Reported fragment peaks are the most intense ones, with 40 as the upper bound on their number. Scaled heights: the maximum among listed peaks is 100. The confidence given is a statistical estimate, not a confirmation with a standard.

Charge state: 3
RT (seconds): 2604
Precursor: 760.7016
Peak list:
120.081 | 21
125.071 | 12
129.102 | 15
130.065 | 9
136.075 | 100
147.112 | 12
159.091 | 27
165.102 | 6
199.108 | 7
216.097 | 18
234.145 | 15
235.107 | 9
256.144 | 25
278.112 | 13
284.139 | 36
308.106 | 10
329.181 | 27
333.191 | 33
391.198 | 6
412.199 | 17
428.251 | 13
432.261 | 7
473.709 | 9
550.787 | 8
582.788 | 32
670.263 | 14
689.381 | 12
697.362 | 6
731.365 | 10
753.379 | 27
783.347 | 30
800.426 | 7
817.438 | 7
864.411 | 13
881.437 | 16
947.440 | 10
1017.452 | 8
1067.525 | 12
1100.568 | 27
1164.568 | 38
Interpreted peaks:
y1 +K: 147.11
y2 +S: 234.15
y7: 753.38
y8 +Q: 881.44
y9 +W: 1067.53
y10 +P: 1164.57
y10(2+): 582.79
b2 +FC(cam): 308.11
b5 +SFQ: 670.26
b6 +I: 783.35
b8 +YA: 1017.45
y1-H2O: 129.10
y7-CH4SO: 689.38
y8-CH4SO: 817.44
y8-NH3: 864.41
y10-CH4SO: 1100.57
y10-CH4SO(2+): 550.79
int. SF: 235.11
int. PW-CO: 256.14
int. PW: 284.14
int. PWQ: 412.20
imm F: 120.08
imm Y: 136.08
imm W: 159.09
Best candidate: FC(cam)SFQIYAVPWQGTM(ox)TLSK
Match probability: 99%
Elemental formula: C105H154N24O29S2
Calculated monoisotopic mass: 2279.0755 Da
Precursor error: +3.3 ppm
Source protein: Cystatin-C (CST3, P01034)
Residues: 122-140

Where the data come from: The sample analysed here came from Homo sapiens. Sample details: material: urine; clinical group: healthy; extract: protein fraction (ultrafiltration retentate, digested); fraction: fraction 3-5; method: LC-MS/MS, Q Exactive. MS2 fragmentation method: HCD.